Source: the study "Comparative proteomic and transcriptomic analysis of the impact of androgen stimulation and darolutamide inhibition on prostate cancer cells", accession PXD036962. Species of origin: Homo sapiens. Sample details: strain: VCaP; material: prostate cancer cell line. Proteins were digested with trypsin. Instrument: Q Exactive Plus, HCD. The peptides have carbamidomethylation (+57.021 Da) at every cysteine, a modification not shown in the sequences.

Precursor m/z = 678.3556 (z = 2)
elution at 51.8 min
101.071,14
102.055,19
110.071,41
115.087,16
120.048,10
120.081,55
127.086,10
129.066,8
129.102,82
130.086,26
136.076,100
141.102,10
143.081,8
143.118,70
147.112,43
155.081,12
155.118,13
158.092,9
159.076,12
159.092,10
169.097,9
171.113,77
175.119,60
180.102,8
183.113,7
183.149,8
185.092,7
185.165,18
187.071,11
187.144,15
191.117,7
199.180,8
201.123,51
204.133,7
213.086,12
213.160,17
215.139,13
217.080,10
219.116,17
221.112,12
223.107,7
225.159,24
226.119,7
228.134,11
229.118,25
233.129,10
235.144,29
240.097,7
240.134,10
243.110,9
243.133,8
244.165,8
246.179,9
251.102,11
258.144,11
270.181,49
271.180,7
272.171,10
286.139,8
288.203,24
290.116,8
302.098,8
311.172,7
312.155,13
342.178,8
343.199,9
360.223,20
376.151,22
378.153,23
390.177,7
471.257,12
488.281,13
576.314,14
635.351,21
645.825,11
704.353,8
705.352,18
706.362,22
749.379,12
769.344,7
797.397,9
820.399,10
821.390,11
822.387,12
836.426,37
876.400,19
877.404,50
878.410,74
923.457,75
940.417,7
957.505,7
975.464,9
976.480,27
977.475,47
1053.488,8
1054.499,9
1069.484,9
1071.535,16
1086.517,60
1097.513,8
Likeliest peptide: GLVYSSNFQNVK [high, 99%]
Monoisotopic mass: 1354.6881 Da | Mass error: +6.3 ppm | Matched intensity: 40% | Bonds covered: 9 of 11 | Protein: 28S rRNA (cytosine-C(5))-methyltransferase (NSUN5, Q96P11) | Measured neutral mass: 1354.697 Da
Explained peaks:
136.08: Y immonium
129.10: y1-18
171.11: b2
923.46: y8
143.12: a2
1086.52: y9
120.08: F immonium
270.18: b3
147.11: y1
836.43: y7
130.09: y1-17
635.35: y5
360.22: y3
101.07: Q immonium
488.28: y4
471.26: y4-17
343.20: y3-17
1069.48: y9-17
246.18: y2
342.18: internal QNV
390.18: internal NFQ